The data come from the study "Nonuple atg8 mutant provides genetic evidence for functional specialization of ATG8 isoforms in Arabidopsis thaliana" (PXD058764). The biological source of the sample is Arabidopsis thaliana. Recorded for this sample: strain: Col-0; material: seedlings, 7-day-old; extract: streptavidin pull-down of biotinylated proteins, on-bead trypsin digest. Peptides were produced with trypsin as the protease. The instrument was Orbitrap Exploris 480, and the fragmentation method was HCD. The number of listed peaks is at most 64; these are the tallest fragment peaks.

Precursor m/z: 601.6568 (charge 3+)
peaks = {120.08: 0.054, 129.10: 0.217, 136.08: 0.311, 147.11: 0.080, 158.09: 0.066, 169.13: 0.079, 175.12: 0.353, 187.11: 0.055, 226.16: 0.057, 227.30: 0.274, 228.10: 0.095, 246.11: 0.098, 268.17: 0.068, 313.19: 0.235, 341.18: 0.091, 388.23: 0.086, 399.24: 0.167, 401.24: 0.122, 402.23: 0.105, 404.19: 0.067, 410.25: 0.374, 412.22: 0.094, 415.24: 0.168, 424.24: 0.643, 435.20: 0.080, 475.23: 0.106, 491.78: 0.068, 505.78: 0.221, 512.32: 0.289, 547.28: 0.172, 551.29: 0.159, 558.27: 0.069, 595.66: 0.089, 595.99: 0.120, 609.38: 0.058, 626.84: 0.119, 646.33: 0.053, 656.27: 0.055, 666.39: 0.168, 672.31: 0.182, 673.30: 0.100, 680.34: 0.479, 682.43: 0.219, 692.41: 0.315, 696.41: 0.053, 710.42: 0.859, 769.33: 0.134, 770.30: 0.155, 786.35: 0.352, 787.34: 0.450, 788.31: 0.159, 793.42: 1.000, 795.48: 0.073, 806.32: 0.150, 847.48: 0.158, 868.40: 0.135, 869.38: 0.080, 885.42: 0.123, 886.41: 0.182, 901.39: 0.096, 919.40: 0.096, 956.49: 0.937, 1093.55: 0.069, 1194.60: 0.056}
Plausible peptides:
* RIELPTHYLEVNYR	0.99
Molecular formula: C82H127N23O23
Calculated monoisotopic mass: 1801.9475 Da
Intensity explained: 58%
Backbone bonds with an ion: 9 of 13
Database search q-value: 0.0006
Neutral mass: 1801.949 Da
Assigned peaks: imm Y 136.08, y1-NH3+ 158.09, y1+ 175.12, b3+ 399.24, b7-H2O++ 415.24, b7++ 424.24, y3-NH3+ 435.20, b8++ 505.78, b4+ 512.32, y8++ 547.28, y4+ 551.29, prec-H2O+++ 595.66, prec-NH3+++ 595.99, b5+ 609.38, b10++ 626.84, y10++ 646.33, y5+ 680.34, a6+ 682.43, b6-H2O+ 692.41, b6+ 710.42, y6+ 793.42, b7+ 847.48, y7+ 956.49, y8+ 1093.55, y9+ 1194.60